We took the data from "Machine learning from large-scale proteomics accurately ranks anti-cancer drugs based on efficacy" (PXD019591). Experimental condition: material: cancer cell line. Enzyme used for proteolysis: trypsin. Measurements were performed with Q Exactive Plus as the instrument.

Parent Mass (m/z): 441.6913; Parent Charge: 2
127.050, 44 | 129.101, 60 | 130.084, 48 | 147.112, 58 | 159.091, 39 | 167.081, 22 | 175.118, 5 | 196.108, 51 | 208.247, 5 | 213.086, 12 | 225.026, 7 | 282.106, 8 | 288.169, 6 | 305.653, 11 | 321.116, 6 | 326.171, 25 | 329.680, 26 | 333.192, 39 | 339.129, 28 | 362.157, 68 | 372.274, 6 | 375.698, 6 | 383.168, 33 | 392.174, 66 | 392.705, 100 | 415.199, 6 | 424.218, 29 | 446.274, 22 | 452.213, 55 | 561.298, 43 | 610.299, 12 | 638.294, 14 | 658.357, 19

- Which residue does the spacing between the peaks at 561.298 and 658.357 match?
  The difference is 97.059, which corresponds to proline (P), residue mass 97.053.

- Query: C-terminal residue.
  K (lysine).

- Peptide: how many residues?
  Length: 7 residues.

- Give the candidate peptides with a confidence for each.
  GS(+79.97)PDLWK
Confidence: secure

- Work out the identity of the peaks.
  127.05 b2-H3PO4, 129.10 y1-H2O, 147.11 y1, 159.09 W immonium, 213.09 internal PD, 225.03 b2, 326.17 internal PDL, 329.68 y5++, 333.19 y2, 339.13 b4-H3PO4, 392.71 prec-H3PO4++, 415.20 internal DLW, 446.27 y3, 452.21 b5-H3PO4, 561.30 y4, 638.29 b6-H3PO4, 658.36 y5

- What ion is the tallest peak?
  The ion prec-H3PO4++ gives the peak at m/z 392.705; it corresponds to the whole peptide after loss of phosphoric acid.

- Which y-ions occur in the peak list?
  y1, y2, y3, y4 and y5.

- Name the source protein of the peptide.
  Chromosome alignment-maintaining phosphoprotein 1 (CHAMP1, Q96JM3), residues 444 to 450; it is shared, with other genes numbering 1.